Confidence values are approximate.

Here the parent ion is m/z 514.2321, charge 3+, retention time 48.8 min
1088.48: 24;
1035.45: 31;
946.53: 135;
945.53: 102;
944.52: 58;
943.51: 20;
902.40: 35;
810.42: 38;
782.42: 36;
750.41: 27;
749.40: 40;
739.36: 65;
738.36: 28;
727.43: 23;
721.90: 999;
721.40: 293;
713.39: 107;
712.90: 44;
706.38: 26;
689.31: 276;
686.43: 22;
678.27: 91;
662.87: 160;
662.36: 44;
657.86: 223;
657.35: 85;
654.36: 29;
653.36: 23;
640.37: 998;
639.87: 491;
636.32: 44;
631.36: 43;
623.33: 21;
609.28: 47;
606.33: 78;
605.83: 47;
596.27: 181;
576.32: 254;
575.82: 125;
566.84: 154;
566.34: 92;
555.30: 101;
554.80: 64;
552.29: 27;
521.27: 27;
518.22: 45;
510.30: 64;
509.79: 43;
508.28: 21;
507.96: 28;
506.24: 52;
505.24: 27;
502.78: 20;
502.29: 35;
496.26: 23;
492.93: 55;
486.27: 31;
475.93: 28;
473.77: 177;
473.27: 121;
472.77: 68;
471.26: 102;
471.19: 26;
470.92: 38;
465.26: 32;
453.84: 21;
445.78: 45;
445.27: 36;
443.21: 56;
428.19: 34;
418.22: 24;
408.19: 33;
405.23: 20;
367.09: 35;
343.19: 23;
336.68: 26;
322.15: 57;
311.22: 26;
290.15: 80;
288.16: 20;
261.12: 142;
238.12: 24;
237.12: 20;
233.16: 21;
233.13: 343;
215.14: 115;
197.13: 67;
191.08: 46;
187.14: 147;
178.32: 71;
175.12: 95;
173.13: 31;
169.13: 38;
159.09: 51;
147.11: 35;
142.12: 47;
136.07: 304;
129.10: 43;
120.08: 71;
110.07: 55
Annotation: 136.07 = imm. Y | 159.09 = imm. W | 175.12 = y1 | 290.15 = y2 | 322.15 = a2 | 518.22 = y9 2+ | 596.27 = y10 2+ | 678.27 = y6 | 689.31 = y11 2+
Candidate sequences:
1. YWRPPYGDTDDR (fairly high)
Calculated monoisotopic mass: 1539.6743 Da; Mass error: +0.1 ppm; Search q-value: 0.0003; Order taken from the database: P4-Y6, G7-D10

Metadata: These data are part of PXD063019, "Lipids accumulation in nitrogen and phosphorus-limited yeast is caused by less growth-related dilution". The study covers Yarrowia lipolytica and Rhodotorula toruloides. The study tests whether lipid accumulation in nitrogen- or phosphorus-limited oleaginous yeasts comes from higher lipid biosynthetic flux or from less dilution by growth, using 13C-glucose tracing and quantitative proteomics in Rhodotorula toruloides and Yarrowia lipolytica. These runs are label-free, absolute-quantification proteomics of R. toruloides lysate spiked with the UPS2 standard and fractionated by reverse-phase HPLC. Recorded for this sample: strain: IFO0880; material: cells; method: label-free data-dependent acquisition, Orbitrap Fusion Lumos. The digest was prepared with trypsin. Fragmentation: HCD.